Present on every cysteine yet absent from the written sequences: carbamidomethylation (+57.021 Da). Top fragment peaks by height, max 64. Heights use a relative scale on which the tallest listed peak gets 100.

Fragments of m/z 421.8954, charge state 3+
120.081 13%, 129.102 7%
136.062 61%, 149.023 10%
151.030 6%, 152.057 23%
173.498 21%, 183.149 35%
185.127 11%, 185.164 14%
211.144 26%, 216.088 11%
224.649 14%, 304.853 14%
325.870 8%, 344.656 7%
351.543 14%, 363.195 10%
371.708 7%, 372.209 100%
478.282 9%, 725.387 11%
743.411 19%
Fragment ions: none made
Best match: no peptide assigned

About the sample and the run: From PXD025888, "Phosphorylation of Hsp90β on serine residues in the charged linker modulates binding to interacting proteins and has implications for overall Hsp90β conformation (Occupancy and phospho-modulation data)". Species of origin: Homo sapiens. MS/MS acquired on Orbitrap Fusion.